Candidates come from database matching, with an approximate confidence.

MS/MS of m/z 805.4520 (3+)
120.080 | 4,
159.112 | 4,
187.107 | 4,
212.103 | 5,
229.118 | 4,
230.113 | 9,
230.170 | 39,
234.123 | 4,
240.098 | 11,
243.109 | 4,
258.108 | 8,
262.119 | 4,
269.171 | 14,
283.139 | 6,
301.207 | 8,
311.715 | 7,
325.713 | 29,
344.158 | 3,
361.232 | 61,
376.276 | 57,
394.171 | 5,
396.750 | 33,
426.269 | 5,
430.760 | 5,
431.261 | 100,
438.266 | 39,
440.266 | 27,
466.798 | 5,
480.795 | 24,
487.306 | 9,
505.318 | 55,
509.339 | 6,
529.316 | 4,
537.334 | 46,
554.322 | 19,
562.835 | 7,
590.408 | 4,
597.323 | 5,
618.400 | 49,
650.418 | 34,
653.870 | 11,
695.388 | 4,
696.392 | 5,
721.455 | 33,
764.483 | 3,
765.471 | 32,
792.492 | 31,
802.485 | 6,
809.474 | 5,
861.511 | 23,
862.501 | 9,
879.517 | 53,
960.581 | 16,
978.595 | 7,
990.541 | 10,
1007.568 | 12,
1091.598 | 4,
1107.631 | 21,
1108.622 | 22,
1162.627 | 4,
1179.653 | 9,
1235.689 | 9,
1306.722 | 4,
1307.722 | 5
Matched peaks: 120.080 is immonium F, 159.112 is internal-SV-CO, 187.107 is internal-SV, 212.103 is internal-TQ-H2O, 229.118 is internal-VE, 230.113 is internal-TQ, 230.170 is whole tag, 234.123 is internal-NF-CO, 240.098 is internal-EQ-H2O, 243.109 is internal-QN, 258.108 is internal-EQ, 262.119 is internal-NF, 269.171 is b3++, 301.207 is b1+, 325.713 is b4++, 344.158 is internal-TQN, 361.232 is b5++, 376.276 is y1+, 396.750 is b6++, 431.261 is b7-H2O++, 438.266 is b2+, 440.266 is b7++, 480.795 is b8-H2O++, 487.306 is y2-H2O+, 505.318 is y2+, 509.339 is a3+, 537.334 is b3+, 554.322 is b9++, 618.400 is y3+, 650.418 is b4+, 653.870 is b11++, 695.388 is b12-H2O++, 721.455 is b5+, 765.471 is y4+, 792.492 is b6+, 861.511 is b7-H2O+, 879.517 is b7+, 960.581 is b8-H2O+, 978.595 is b8+, 990.541 is y6-NH3+, 1007.568 is y6+, 1091.598 is y7-NH3+, 1107.631 is b9+, 1108.622 is y7+, 1162.627 is y8-NH3+, 1179.653 is y8+, 1235.689 is b10+, 1306.722 is b11+, 1307.722 is y9+
Possible peptides: {"(tmt)-AHVLAASVEQATQNFLEK(tmt)": "85%", "(tmt)-AHVLAASVEQATNQFLEK(tmt)": "15%"}
The order of two neighbouring residues is in doubt.
Modified residues: a TMT 6/10/11-plex tag on the N-terminus and a TMT 6/10/11-plex tag on K18; Calculated monoisotopic mass: 2413.3371 Da; Error: -1.2 ppm; Matched intensity: 93%; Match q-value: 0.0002; Residues the ladder does not order: Q13-N14
Likely co-fragmented peptide: (tmt)-FGYVLPDITK(tmt)/2 at m/z 805.98, with 590.408 is y3+, 597.323 is b3+, 696.392 is b4+, 802.485 is y5+, 809.474 is b5+

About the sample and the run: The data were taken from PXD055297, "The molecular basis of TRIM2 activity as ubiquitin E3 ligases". The study's record names Homo sapiens and Mus musculus. Recorded for this sample: method: TMT isobaric labelling, high pH reversed-phase fractionation, nanoLC-MS/MS DDA; fraction: fraction 7. The protease here was trypsin. Method used for fragmentation: HCD.